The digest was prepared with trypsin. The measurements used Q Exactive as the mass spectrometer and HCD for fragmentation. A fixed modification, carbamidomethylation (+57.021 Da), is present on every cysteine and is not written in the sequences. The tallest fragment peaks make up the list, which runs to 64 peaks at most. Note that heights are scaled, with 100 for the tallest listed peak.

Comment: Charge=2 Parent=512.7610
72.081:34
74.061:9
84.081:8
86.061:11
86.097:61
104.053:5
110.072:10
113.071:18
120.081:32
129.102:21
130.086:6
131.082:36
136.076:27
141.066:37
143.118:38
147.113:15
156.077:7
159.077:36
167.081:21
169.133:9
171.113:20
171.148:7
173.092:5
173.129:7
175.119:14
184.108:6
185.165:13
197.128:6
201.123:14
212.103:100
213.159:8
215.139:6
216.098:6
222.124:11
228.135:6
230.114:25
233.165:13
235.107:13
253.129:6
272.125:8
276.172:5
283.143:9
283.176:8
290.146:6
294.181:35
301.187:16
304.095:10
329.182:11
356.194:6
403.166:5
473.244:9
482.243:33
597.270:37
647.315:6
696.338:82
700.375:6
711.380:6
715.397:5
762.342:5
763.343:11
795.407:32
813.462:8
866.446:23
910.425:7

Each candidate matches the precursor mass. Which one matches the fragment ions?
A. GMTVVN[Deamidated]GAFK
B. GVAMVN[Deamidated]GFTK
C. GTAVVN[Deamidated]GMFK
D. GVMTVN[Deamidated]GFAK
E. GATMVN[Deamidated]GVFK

C, GTAVVN[Deamidated]GMFK.

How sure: almost certain
Marked peaks:
147.113	y1+
294.181	y2+
482.243	y4+
597.270	y5+
696.338	y6+
795.407	y7+
866.446	y8+
159.077	b2+
230.114	b3+
329.182	b4+
129.102	y1-H2O+
130.086	y1-NH3+
276.172	y2-H2O+
141.066	b2-H2O+
212.103	b3-H2O+
131.082	a2+
301.187	a4+
143.118	AV-CO internal
171.113	AV internal
173.092	TA internal
272.125	VN[Deamidated]G internal
304.095	N[Deamidated]GM internal
403.166	VN[Deamidated]GM internal
72.081	immonium V
74.061	immonium T
84.081	immonium K-NH3
104.053	immonium M
120.081	immonium F